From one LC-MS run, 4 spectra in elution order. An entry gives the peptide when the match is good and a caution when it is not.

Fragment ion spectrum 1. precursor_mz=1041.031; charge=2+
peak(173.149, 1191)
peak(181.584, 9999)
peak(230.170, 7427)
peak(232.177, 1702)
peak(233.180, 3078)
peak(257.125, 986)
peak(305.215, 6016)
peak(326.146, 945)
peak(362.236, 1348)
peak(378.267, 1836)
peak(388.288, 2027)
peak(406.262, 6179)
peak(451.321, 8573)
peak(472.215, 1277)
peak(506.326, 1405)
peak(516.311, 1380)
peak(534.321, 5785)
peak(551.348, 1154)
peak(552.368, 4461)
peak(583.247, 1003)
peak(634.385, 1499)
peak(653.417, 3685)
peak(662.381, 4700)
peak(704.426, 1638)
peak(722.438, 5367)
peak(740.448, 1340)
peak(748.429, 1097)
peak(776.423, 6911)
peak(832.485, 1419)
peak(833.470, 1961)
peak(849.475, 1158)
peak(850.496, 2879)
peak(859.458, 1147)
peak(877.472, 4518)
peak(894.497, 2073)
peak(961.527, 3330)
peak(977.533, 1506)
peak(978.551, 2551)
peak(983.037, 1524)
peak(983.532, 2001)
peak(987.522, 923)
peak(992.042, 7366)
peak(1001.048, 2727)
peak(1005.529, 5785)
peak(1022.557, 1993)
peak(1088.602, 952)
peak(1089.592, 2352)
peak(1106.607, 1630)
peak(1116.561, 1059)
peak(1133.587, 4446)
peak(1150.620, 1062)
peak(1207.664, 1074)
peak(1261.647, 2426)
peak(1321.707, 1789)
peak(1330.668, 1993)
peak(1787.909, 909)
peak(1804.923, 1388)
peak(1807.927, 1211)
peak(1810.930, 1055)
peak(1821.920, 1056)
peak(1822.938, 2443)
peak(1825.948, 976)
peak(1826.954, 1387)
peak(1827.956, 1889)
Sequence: (+304.21)-TQQNTQQQS(+79.97)TTK(+304.21) [firm, 98%]
Backbone bonds with an ion: 11 of 11 | Protein: Skeleton-binding protein 1 (PF3D7_0501300, Q8I487)
Interpreted peaks:
peak(173.149, 1191) none
peak(181.584, 9999) none
peak(230.170, 7427) none
peak(232.177, 1702) none
peak(233.180, 3078) none
peak(257.125, 986) internal-QQ
peak(305.215, 6016) whole tag
peak(326.146, 945) none
peak(362.236, 1348) none
peak(378.267, 1836) a1
peak(388.288, 2027) none
peak(406.262, 6179) b1
peak(451.321, 8573) y1
peak(472.215, 1277) internal-QQNT
peak(506.326, 1405) a2
peak(516.311, 1380) b2-H2O
peak(534.321, 5785) b2
peak(551.348, 1154) none
peak(552.368, 4461) y2
peak(583.247, 1003) none
peak(634.385, 1499) a3
peak(653.417, 3685) y3
peak(662.381, 4700) b3
peak(704.426, 1638) none
peak(722.438, 5367) y4-H3PO4
peak(740.448, 1340) none
peak(748.429, 1097) a4
peak(776.423, 6911) b4
peak(832.485, 1419) none
peak(833.470, 1961) none
peak(849.475, 1158) a5
peak(850.496, 2879) y5-H3PO4
peak(859.458, 1147) b5-H2O
peak(877.472, 4518) b5
peak(894.497, 2073) none
peak(961.527, 3330) none
peak(977.533, 1506) a6
peak(978.551, 2551) y6-H3PO4
peak(983.037, 1524) none
peak(983.532, 2001) none
peak(987.522, 923) b6-H2O
peak(992.042, 7366) prec-H3PO4 2+
peak(1001.048, 2727) none
peak(1005.529, 5785) b6
peak(1022.557, 1993) none
peak(1088.602, 952) none
peak(1089.592, 2352) none
peak(1106.607, 1630) y7-H3PO4
peak(1116.561, 1059) b7-NH3
peak(1133.587, 4446) b7
peak(1150.620, 1062) none
peak(1207.664, 1074) y8-H3PO4
peak(1261.647, 2426) b8
peak(1321.707, 1789) y9-H3PO4
peak(1330.668, 1993) b9-H3PO4
peak(1787.909, 909) none
peak(1804.923, 1388) none
peak(1807.927, 1211) none
peak(1810.930, 1055) none
peak(1821.920, 1056) none
peak(1822.938, 2443) none
peak(1825.948, 976) none
peak(1826.954, 1387) none
peak(1827.956, 1889) none

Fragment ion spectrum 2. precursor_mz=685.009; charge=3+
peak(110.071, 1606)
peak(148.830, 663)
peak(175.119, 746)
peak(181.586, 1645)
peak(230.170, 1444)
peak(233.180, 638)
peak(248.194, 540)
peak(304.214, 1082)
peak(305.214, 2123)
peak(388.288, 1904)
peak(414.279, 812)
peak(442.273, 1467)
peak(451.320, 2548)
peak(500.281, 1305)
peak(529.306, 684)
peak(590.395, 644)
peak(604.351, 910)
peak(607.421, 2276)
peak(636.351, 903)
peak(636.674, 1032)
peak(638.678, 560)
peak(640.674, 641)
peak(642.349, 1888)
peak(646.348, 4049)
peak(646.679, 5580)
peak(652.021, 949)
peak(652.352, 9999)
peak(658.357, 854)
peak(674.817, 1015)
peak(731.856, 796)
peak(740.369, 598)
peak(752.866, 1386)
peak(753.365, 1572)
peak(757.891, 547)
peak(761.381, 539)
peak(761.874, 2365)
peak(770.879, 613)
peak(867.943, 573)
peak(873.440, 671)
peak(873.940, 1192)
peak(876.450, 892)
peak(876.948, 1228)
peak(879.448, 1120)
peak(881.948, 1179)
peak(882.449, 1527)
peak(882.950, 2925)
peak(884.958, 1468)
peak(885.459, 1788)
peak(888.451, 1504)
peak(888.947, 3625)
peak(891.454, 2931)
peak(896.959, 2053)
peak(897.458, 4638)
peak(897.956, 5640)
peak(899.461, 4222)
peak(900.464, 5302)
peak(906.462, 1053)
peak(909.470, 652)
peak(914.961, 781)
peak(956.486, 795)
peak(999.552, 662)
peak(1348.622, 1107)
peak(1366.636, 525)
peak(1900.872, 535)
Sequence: (+304.21)-HSS(+79.97)SRN(+0.98)NYDRK(+304.21) [speculative, 35%]; else something else [fair, 65%]
Interpreted peaks:
peak(110.071, 1606) imm(H)
peak(148.830, 663) none
peak(175.119, 746) none
peak(181.586, 1645) none
peak(230.170, 1444) none
peak(233.180, 638) none
peak(248.194, 540) none
peak(304.214, 1082) y2 2+
peak(305.214, 2123) whole tag
peak(388.288, 1904) none
peak(414.279, 812) a1
peak(442.273, 1467) b1
peak(451.320, 2548) y1
peak(500.281, 1305) y5 2+
peak(529.306, 684) b2
peak(590.395, 644) y2-NH3
peak(604.351, 910) none
peak(607.421, 2276) y2
peak(636.351, 903) none
peak(636.674, 1032) none
peak(638.678, 560) none
peak(640.674, 641) none
peak(642.349, 1888) none
peak(646.348, 4049) none
peak(646.679, 5580) none
peak(652.021, 949) none
peak(652.352, 9999) prec-H3PO4 3+
peak(658.357, 854) none
peak(674.817, 1015) b9-H3PO4 2+
peak(731.856, 796) none
peak(740.369, 598) none
peak(752.866, 1386) b10-H3PO4 2+
peak(753.365, 1572) b10-H3PO4 2+ isotope
peak(757.891, 547) none
peak(761.381, 539) none
peak(761.874, 2365) none
peak(770.879, 613) none
peak(867.943, 573) none
peak(873.440, 671) none
peak(873.940, 1192) none
peak(876.450, 892) none
peak(876.948, 1228) none
peak(879.448, 1120) none
peak(881.948, 1179) none
peak(882.449, 1527) none
peak(882.950, 2925) none
peak(884.958, 1468) none
peak(885.459, 1788) none
peak(888.451, 1504) none
peak(888.947, 3625) none
peak(891.454, 2931) none
peak(896.959, 2053) none
peak(897.458, 4638) none
peak(897.956, 5640) none
peak(899.461, 4222) none
peak(900.464, 5302) none
peak(906.462, 1053) none
peak(909.470, 652) none
peak(914.961, 781) none
peak(956.486, 795) b6-H3PO4
peak(999.552, 662) y5
peak(1348.622, 1107) b9-H3PO4
peak(1366.636, 525) none
peak(1900.872, 535) none

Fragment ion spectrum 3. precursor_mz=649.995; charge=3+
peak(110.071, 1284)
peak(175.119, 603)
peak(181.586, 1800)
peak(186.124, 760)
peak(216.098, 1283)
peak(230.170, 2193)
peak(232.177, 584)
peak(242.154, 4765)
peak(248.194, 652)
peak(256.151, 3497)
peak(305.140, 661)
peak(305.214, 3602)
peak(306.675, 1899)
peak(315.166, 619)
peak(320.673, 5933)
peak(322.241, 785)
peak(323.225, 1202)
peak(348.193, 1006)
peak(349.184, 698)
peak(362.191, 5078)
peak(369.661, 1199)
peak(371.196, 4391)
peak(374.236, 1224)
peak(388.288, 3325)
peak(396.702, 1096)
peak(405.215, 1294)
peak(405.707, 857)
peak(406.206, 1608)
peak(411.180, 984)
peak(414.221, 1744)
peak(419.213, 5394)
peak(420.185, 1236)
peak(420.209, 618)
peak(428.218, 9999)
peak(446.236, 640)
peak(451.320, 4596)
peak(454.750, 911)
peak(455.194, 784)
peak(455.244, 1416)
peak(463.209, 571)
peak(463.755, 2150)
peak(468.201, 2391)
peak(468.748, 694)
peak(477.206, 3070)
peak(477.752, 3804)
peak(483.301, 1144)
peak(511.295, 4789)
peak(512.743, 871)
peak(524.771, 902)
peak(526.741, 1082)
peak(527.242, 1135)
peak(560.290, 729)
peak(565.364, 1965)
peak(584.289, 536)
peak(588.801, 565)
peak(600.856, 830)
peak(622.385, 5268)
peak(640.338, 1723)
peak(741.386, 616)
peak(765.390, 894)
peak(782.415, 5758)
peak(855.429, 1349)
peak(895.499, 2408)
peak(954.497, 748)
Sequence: (+304.21)-S(+79.97)HETNVLC(+57.02)GNK(+304.21) selected as M+1 [firm, 98%]
Backbone bonds with an ion: 9 of 10 | Protein: Uncharacterized protein (PF3D7_1026600, Q8IJD6)
Interpreted peaks:
peak(110.071, 1284) imm(H)
peak(175.119, 603) none
peak(181.586, 1800) none
peak(186.124, 760) none
peak(216.098, 1283) internal-TN
peak(230.170, 2193) none
peak(232.177, 584) none
peak(242.154, 4765) none
peak(248.194, 652) none
peak(256.151, 3497) b2-H3PO4 2+
peak(305.140, 661) b2 2+
peak(305.214, 3602) whole tag
peak(306.675, 1899) none
peak(315.166, 619) internal-TNV
peak(320.673, 5933) b3-H3PO4 2+
peak(322.241, 785) none
peak(323.225, 1202) none
peak(348.193, 1006) none
peak(349.184, 698) none
peak(362.191, 5078) none
peak(369.661, 1199) b3 2+
peak(371.196, 4391) b4-H3PO4 2+
peak(374.236, 1224) none
peak(388.288, 3325) none
peak(396.702, 1096) none
peak(405.215, 1294) none
peak(405.707, 857) none
peak(406.206, 1608) none
peak(411.180, 984) b4-H2O 2+
peak(414.221, 1744) none
peak(419.213, 5394) none
peak(420.185, 1236) b4 2+
peak(420.209, 618) none
peak(428.218, 9999) b5-H3PO4 2+
peak(446.236, 640) none
peak(451.320, 4596) y1
peak(454.750, 911) none
peak(455.194, 784) none
peak(455.244, 1416) none
peak(463.209, 571) none
peak(463.755, 2150) none
peak(468.201, 2391) b5-H2O 2+
peak(468.748, 694) none
peak(477.206, 3070) b5 2+
peak(477.752, 3804) b6-H3PO4 2+
peak(483.301, 1144) none
peak(511.295, 4789) b2-H3PO4
peak(512.743, 871) none
peak(524.771, 902) none
peak(526.741, 1082) b6 2+
peak(527.242, 1135) b6 2+ isotope
peak(560.290, 729) none
peak(565.364, 1965) y2
peak(584.289, 536) none
peak(588.801, 565) none
peak(600.856, 830) none
peak(622.385, 5268) y3
peak(640.338, 1723) b3-H3PO4
peak(741.386, 616) b4-H3PO4
peak(765.390, 894) y4-NH3
peak(782.415, 5758) y4
peak(855.429, 1349) b5-H3PO4
peak(895.499, 2408) y5
peak(954.497, 748) b6-H3PO4

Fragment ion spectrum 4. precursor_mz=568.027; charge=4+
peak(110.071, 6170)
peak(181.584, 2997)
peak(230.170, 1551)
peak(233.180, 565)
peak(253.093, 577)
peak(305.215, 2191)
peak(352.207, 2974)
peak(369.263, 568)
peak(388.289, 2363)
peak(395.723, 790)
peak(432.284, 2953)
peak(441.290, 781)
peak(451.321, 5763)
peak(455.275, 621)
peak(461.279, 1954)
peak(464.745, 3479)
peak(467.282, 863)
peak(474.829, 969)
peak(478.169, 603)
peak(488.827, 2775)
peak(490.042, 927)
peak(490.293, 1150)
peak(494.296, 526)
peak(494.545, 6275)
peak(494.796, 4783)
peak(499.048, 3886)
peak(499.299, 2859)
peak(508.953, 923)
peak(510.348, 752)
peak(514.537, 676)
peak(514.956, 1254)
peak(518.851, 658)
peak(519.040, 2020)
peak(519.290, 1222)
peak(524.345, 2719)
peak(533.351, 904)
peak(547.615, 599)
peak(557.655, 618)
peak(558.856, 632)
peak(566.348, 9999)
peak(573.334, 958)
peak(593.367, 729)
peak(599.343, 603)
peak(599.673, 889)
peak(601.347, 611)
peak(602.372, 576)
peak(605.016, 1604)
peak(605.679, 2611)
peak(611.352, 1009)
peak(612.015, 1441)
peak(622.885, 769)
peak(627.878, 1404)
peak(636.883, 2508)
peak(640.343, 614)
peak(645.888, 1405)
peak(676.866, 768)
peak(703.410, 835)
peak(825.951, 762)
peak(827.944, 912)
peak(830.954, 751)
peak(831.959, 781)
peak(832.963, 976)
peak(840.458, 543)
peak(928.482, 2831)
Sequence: (+304.21)-K(+304.21)GS(+79.97)IAS(+79.97)S(+79.97)SHDK(+304.21) [fair, 65%]; else (+304.21)-K(+304.21)GS(+79.97)IASS(+79.97)S(+79.97)HDK(+304.21) [speculative, 20%]; else (+304.21)-K(+304.21)GS(+79.97)IAS(+79.97)SS(+79.97)HDK(+304.21) [speculative, 10%]
Positional isomers that this scan does not fully resolve.
Protein: CCAAT-box DNA binding protein subunit B (PF3D7_0618000, C6KT20)
Interpreted peaks (best match):
peak(110.071, 6170) imm(H)
peak(181.584, 2997) none
peak(230.170, 1551) none
peak(233.180, 565) none
peak(253.093, 577) none
peak(305.215, 2191) whole tag
peak(352.207, 2974) y3 2+
peak(369.263, 568) b1 2+
peak(388.289, 2363) none
peak(395.723, 790) y4 2+
peak(432.284, 2953) b3-H3PO4 2+
peak(441.290, 781) none
peak(451.321, 5763) y1
peak(455.275, 621) none
peak(461.279, 1954) none
peak(464.745, 3479) none
peak(467.282, 863) none
peak(474.829, 969) none
peak(478.169, 603) none
peak(488.827, 2775) b4-H3PO4 2+
peak(490.042, 927) none
peak(490.293, 1150) none
peak(494.296, 526) none
peak(494.545, 6275) none
peak(494.796, 4783) none
peak(499.048, 3886) none
peak(499.299, 2859) none
peak(508.953, 923) none
peak(510.348, 752) none
peak(514.537, 676) none
peak(514.956, 1254) none
peak(518.851, 658) none
peak(519.040, 2020) none
peak(519.290, 1222) none
peak(524.345, 2719) b5-H3PO4 2+
peak(533.351, 904) none
peak(547.615, 599) none
peak(557.655, 618) none
peak(558.856, 632) none
peak(566.348, 9999) y2
peak(573.334, 958) b5 2+
peak(593.367, 729) none
peak(599.343, 603) none
peak(599.673, 889) none
peak(601.347, 611) none
peak(602.372, 576) none
peak(605.016, 1604) none
peak(605.679, 2611) none
peak(611.352, 1009) none
peak(612.015, 1441) none
peak(622.885, 769) none
peak(627.878, 1404) none
peak(636.883, 2508) none
peak(640.343, 614) none
peak(645.888, 1405) none
peak(676.866, 768) none
peak(703.410, 835) y3
peak(825.951, 762) none
peak(827.944, 912) none
peak(830.954, 751) none
peak(831.959, 781) none
peak(832.963, 976) none
peak(840.458, 543) none
peak(928.482, 2831) none

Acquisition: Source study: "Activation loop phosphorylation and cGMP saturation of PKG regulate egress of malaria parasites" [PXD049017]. The origin of the sample is Plasmodium falciparum 3D7. Recorded for this sample: strain: 3D7; material: schizonts; treatment: compound 2 for 2 h then washout for 15 min; extract: phosphopeptides (SMOAC TiO2 and Fe-NTA), high pH reversed-phase fraction; tmt mix: PKG-GFP control, pkg T695A and pkg T695E lines (rapamycin treated), 3 biological x 2 technical replicates; fraction: 4. Proteolysis was carried out with trypsin. Spectra from Orbitrap Eclipse, fragmentation method HCD.